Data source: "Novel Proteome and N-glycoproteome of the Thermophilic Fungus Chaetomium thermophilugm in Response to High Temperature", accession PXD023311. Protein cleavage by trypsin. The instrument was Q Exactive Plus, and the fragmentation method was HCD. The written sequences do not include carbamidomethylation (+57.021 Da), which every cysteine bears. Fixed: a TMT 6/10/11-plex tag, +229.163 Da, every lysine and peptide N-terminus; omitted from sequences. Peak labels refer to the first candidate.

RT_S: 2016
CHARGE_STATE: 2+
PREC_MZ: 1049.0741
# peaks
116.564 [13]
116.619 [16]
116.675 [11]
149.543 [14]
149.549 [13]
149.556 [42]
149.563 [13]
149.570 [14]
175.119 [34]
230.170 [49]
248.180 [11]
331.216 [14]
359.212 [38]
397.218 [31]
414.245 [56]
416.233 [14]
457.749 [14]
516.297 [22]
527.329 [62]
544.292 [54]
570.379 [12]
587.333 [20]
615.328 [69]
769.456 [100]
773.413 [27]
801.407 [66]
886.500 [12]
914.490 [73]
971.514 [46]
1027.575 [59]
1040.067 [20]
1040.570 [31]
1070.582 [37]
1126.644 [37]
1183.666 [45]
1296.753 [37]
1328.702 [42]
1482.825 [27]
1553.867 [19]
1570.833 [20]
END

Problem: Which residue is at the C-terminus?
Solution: It is arginine (R).

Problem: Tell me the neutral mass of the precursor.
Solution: Applying (m/z − 1.00728) × 2 yields 2096.134 Da.

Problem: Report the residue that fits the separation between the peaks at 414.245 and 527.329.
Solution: The gap equals 113.084 and corresponds to leucine or isoleucine (L/I), which has a residue mass of 113.084.

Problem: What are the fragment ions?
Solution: 175.119 y1 +R, 414.245 y4 +PAA, 527.329 y5 +I, 769.456 y7 +IE, 971.514 y9 +SD, 1070.582 y10 +V, 1183.666 y11 +L, 1296.753 y12 +L, 1482.825 y13 +W, 1553.867 y14 +A, 359.212 b1 +E, 416.233 b2 +G, 544.292 b3 +Q, 615.328 b4 +A, 801.407 b5 +W, 914.490 b6 +L, 1027.575 b7 +L, 1126.644 b8 +V, 1328.702 b10 +SD, 1570.833 b12 +IE, 397.218 y4-NH3, 331.216 a1, 516.297 a3, 587.333 a4, 773.413 a5, 886.500 a6, 1040.067 precursor-H2O(2+), 1040.570 precursor-NH3(2+), 230.170 whole tag

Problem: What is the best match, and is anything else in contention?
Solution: EGQAWLLVSDIEIPAAR
Confidence in the match: 0.99